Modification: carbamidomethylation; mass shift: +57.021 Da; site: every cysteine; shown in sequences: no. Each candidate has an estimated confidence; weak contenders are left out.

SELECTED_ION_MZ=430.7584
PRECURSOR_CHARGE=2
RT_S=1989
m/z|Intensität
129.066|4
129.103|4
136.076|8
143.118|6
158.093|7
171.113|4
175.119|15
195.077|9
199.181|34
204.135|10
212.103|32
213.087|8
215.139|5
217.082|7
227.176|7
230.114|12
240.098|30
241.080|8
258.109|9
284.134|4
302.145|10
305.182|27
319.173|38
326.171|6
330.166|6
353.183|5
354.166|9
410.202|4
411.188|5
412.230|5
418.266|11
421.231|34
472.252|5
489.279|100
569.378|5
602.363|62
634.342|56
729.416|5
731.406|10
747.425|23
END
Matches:
- ILSEITGK (secure)
Share of listed intensity explained: 28%
Bonds covered: 5 of 7
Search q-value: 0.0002
Observed mass: 859.502 Da
Residues whose order the peaks leave open: S3-E4, G7-K8
Peak labels: y1-18 129.103; a2 199.181; y2 204.135; b2 227.176; y3 305.182; LSE internal 330.166; y4 418.266; y6 634.342; y7-18 729.416; y7 747.425

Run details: Sample species: Moorella thermoacetica ATCC 39073. Sample conditions: strain: ATCC 39073. Peptides were produced with trypsin as the protease. Instrument: Orbitrap Fusion Lumos; fragmentation: HCD.